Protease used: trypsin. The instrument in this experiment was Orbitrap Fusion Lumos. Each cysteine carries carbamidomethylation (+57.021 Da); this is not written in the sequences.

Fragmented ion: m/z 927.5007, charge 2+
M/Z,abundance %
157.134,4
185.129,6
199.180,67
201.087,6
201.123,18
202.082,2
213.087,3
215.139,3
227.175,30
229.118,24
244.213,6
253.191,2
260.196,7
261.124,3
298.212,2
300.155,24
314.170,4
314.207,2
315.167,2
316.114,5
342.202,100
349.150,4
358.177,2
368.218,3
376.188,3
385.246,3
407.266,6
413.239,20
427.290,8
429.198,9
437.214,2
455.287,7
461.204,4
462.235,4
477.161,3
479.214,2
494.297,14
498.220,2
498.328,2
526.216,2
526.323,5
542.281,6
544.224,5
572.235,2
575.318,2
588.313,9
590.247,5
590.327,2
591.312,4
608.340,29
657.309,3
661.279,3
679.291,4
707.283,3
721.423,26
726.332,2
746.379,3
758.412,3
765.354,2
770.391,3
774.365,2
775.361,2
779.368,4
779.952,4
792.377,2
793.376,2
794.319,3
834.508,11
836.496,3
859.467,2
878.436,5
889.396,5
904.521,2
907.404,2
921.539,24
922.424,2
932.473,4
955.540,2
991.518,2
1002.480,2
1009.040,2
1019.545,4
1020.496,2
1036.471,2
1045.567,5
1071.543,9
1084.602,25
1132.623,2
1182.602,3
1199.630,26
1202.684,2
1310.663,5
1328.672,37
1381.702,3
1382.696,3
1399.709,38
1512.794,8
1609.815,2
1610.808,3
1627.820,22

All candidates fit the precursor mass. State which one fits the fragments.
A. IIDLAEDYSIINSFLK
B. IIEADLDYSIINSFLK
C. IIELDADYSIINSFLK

Pick A, IIDLAEDYSIINSFLK. Matched b and y ions: 19 for A, 14 for B and 13 for C.

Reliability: high, 99%
Marked peaks:
342.202 b3
199.180 a2
1399.709 y12
1328.672 y11
227.175 b2
608.340 y5
1199.630 y10
721.423 y6
1084.602 y9
300.155 internal-DLA
229.118 internal-ID
921.539 y8
1627.820 y14
413.239 internal-IDLA
201.123 internal-SI
494.297 y4
834.508 y7
429.198 internal-DLAE
427.290 a4
1512.794 y13
260.196 y2
455.287 b4
407.266 y3
185.129 internal-LA
201.087 internal-AE
526.323 b5
1310.663 y11-H2O
316.114 internal-AED
157.134 internal-LA-CO
349.150 internal-NSF
314.170 internal-LAE
462.235 internal-INSF
591.312 y5-NH3
1382.696 y12-H2O M+1
770.391 b7
1381.702 y12-H2O
1610.808 y14-H2O M+1
1182.602 y10-NH3
1609.815 y14-H2O
202.082 internal-NS
498.328 a5
1020.496 b9
314.207 a3
904.521 y8-NH3
1002.480 b9-H2O
315.167 internal-INS
590.327 y5-H2O
479.214 internal-DYSI